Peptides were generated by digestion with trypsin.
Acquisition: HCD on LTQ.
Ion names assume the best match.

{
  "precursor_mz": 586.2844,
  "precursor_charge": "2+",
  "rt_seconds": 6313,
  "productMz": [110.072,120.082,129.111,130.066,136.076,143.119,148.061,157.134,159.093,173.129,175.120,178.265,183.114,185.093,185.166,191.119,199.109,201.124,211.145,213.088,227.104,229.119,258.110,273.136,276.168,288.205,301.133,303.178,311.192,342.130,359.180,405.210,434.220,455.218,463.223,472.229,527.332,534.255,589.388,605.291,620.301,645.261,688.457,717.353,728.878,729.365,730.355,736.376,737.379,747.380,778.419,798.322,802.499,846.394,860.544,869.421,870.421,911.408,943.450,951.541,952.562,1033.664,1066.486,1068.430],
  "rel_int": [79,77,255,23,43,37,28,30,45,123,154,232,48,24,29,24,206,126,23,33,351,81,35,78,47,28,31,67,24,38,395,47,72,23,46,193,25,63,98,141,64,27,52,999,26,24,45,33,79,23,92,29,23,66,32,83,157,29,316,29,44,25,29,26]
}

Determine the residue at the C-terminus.
Arginine, symbol R.

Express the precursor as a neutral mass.
Applying (m/z − 1.00728) × 2 yields 1170.554 Da.

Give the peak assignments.
ion	m/z
imm. W	159.093
y1	175.120
int. DP-28	185.093
int. PE-28	199.109
a2	201.124
int. DP	213.088
int. PE	227.104
b2	229.119
y3	303.178
int. DPE	342.130
y6^2	359.180
y4	434.220
b4	455.218
y8-18^2	463.223
y8^2	472.229
b5-18	534.255
y5	620.301
y6	717.353
y7	846.394
y8	943.450

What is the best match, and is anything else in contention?
LDPEPWMGAR - 99%

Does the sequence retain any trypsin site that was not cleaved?
No site was missed.

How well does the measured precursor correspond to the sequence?
Calc. m/z 586.2819, error +4.3 ppm.